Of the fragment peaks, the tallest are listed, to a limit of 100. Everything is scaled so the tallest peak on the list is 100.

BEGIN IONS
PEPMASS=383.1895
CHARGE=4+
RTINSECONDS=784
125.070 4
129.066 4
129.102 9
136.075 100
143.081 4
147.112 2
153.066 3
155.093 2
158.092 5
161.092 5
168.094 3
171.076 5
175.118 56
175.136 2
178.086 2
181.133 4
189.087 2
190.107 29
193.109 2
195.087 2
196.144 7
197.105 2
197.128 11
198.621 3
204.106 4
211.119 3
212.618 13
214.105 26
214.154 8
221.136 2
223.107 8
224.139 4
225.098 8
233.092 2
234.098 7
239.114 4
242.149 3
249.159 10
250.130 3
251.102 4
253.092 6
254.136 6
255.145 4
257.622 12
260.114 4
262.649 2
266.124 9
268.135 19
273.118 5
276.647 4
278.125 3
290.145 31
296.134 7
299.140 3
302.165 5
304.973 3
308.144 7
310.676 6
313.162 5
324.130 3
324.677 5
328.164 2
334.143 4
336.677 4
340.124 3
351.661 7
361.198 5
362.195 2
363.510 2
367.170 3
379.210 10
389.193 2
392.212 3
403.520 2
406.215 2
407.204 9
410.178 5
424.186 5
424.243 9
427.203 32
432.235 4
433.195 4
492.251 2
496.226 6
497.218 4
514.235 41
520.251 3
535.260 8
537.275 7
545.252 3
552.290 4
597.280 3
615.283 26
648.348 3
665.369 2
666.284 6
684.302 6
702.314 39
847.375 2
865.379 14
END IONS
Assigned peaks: {"175.118": "y1", "290.145": "y2", "427.203": "y3", "214.105": "y3++", "514.235": "y4", "257.622": "y4++", "615.283": "y5", "308.144": "y5++", "702.314": "y6", "351.661": "y6++", "865.379": "y7", "433.195": "y7++", "212.618": "b4++", "552.290": "b5", "276.647": "b5++", "665.369": "b6", "158.092": "y1-NH3", "273.118": "y2-NH3", "410.178": "y3-NH3", "496.226": "y4-H2O", "299.140": "y5-H2O++", "684.302": "y6-H2O", "424.186": "y7-H2O++", "545.252": "y9-NH3++", "406.215": "b4-H2O", "407.204": "b4-NH3", "204.106": "b4-NH3++", "535.260": "b5-NH3", "268.135": "b5-NH3++", "648.348": "b6-NH3", "324.677": "b6-NH3++", "161.092": "int(ST-CO)", "171.076": "int(ST-H2O)", "189.087": "int(ST)", "211.119": "int(TH-CO)", "214.154": "int(QL-CO)", "223.107": "int(YS-CO)", "225.098": "int(SH)", "233.092": "int(YS-H2O)", "239.114": "int(TH)", "242.149": "int(QL)", "251.102": "int(YS)", "253.092": "int(HD)", "266.124": "int(HQ)", "278.125": "int(GTH-H2O)", "296.134": "int(GTH)", "340.124": "int(SHD)", "367.170": "int(THQ)", "379.210": "int(HQL)", "136.075": "Imm-Y"}
Plausible peptides:
1. KGTHQLYSTSHDR (prob. 0.99)
Modifications: none
Molecular formula: C64H100N22O22
Monoisotopic mass: 1528.7383 Da
Precursor error: -6.1 ppm
Bond coverage: 9 of 12
Protein match: U3 small nucleolar RNA-interacting protein 2 (Rrp9, Q91WM3)
Residues: 251-263
Protein's organism: Mus musculus
Observed mass: 1528.729 Da
Residues whose order the peaks leave open: K1-H4

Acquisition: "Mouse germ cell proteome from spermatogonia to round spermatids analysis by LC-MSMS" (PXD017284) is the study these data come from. The sample was prepared from Mus musculus. Recorded for this sample: material: male germ cells; fraction: fraction 2. The proteins had been digested by trypsin. For these measurements the instrument was Q Exactive HF and fragmentation was done by HCD.